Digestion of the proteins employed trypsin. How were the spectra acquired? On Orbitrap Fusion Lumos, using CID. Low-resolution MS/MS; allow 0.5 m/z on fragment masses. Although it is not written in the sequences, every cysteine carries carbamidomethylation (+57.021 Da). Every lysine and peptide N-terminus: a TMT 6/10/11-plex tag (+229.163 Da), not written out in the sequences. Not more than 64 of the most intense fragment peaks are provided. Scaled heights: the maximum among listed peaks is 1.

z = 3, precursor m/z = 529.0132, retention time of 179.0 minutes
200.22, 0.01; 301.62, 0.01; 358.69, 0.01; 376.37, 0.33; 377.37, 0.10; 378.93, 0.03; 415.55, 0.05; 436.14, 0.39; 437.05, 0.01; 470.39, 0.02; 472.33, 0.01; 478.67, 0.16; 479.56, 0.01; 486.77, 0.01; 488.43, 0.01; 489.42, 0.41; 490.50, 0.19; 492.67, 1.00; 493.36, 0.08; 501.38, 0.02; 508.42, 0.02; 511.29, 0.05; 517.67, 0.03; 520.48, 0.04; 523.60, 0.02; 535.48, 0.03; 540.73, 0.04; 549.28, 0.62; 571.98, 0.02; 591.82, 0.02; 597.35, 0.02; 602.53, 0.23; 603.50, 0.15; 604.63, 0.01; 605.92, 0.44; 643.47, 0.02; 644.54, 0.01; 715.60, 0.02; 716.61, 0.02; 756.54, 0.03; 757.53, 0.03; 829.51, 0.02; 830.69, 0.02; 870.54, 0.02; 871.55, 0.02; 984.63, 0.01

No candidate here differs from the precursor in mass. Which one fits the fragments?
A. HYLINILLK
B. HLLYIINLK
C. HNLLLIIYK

A - HYLINILLK. Match counts for b and y ions: 16 for A, 10 for B and 2 for C.

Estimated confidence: 0.99
What each peak is: 492.67 b_6++, 549.28 b_7++, 489.42 y_2+, 436.14 b_5++, 376.37 y_1+, 602.53 y_3+, 377.37 y_1+ isotope, 415.55 y_5++, 378.93 b_4++, 756.54 b_4+, 715.60 y_4+, 870.54 b_5+